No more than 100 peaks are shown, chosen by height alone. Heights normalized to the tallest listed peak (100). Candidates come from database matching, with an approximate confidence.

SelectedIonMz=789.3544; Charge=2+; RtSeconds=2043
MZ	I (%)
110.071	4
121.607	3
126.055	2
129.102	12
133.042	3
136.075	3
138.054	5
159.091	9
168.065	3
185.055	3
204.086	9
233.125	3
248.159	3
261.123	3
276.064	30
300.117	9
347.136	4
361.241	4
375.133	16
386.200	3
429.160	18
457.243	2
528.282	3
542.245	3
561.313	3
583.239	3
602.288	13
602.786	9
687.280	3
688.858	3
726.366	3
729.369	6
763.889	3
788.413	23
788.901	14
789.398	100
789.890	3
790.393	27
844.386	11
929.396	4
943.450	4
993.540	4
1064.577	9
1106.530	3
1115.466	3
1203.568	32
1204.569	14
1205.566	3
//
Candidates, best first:
#1 C(+57.02)DVPYVDATAHSSR [0.90]
Chemical formula: C65H100N20O24S | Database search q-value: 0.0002 | Protein's organism: Nasonia vitripennis | Observed mass: 1576.694 Da
Assigned peaks: y7 729.369 | y8 +D 844.386 | y9 +V 943.450 | y10 +Y 1106.530 | y11 +P 1203.568 | y11(2+) 602.288 | b2 +C(+57.02)D 276.064 | b3 +V 375.133 | a1 133.042 | a3 347.136 | internal-PY-CO 233.125 | internal-PY 261.123 | immonium H 110.071 | immonium Y 136.075 | y11(2+)+i 602.786 | y11+i 1204.569 | y11+2i 1205.566

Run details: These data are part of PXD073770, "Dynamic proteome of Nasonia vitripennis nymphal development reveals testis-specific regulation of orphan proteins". Taxon: Nasonia vitripennis. The protease used was trypsin. The instrument in this experiment was Q Exactive HF.